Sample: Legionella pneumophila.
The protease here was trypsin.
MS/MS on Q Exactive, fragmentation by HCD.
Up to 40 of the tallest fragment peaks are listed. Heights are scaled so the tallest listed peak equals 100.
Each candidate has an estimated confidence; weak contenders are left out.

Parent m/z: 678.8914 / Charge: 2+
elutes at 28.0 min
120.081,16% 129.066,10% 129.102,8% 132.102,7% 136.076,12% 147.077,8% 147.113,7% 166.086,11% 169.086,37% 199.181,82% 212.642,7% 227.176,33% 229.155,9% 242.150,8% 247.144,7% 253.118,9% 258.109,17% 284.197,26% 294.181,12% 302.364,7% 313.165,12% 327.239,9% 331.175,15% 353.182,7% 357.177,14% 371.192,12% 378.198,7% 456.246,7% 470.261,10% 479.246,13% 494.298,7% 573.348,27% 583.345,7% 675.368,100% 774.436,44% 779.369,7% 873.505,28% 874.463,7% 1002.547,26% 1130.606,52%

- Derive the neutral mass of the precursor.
  M = (m/z − 1.00728) × 2 = 1355.768 Da.

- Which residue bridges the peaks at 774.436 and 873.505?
  A gap of 99.069 fits valine (V), residue mass 99.068.

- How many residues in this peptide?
  Length: 14 residues.

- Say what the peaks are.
  y1 (147.113) | y4 (378.198) | y5 (479.246) | y7 (675.368) | y8 (774.436) | y9 (873.505) | y10 (1002.547) | y12 (1130.606) | b2 (227.176) | b3 (284.197) | b6 (583.345) | y1-H2O (129.102) | a2 (199.181) | int. GA (129.066) | int. LGA (242.150) | int. GAE (258.109) | int. GAEV (357.177) | int. LGAE (371.192)

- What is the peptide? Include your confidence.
  1. LLGAEVVPVTSGSK [99%]